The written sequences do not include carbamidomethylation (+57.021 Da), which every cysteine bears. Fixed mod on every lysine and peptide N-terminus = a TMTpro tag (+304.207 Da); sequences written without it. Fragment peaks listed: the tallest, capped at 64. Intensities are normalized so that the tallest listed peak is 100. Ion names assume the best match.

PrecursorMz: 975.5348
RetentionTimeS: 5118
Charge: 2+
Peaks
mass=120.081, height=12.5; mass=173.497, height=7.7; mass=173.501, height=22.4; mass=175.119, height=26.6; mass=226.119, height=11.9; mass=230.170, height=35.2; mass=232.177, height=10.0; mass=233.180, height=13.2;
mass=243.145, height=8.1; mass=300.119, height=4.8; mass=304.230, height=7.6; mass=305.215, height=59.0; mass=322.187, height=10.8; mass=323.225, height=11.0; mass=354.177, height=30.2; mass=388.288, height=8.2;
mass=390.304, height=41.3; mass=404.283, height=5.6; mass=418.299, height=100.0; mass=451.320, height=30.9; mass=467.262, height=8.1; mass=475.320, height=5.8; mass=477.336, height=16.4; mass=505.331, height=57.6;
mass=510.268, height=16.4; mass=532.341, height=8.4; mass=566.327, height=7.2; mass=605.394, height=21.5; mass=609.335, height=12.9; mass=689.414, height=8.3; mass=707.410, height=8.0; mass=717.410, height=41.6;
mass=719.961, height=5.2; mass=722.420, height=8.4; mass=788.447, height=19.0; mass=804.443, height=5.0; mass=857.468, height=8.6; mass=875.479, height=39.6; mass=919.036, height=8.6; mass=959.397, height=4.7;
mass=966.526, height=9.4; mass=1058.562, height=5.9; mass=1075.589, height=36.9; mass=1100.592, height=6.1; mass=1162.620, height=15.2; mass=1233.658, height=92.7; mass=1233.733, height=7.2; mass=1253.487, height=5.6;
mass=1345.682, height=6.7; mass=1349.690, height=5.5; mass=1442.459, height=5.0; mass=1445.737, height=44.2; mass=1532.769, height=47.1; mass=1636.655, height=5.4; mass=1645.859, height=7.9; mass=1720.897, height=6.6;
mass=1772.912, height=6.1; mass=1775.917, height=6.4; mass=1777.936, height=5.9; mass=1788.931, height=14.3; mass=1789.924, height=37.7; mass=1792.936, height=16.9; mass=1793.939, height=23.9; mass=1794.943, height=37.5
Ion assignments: 175.119 = y1, 322.187 = y2, 510.268 = y4, 609.335 = y5, 722.420 = y6, 1075.589 = y9, 1162.620 = y10, 1233.658 = y11, 1445.737 = y13, 1532.769 = y14, 418.299 = b1, 505.331 = b2, 717.410 = b4, 788.447 = b5, 875.479 = b6, 1100.592 = b8, 1058.562 = y9-NH3, 857.468 = b6-H2O, 390.304 = a1, 477.336 = a2, 689.414 = a4, 966.526 = p-H2O^2+, 226.119 = internal PQ, 300.119 = internal SPD, 354.177 = internal PQQ, 467.262 = internal PQQL, 566.327 = internal PQQLV, 120.081 = immonium F, 305.215 = tag ion
Shortlist: {"LSPDASPQQLVSTFR": "firm"}
Formula: C80[13C]7H141N21[15N]2O27; Precursor mass error: +0.4 ppm; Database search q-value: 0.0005; Protein's organism: Rattus norvegicus; Precursor neutral mass: 1949.055 Da

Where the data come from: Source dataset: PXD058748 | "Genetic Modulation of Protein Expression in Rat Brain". Organism(s): Rattus norvegicus. Experimental condition: material: whole brain. Digestion of the proteins employed trypsin. Note that the data were acquired on Orbitrap Fusion with HCD fragmentation.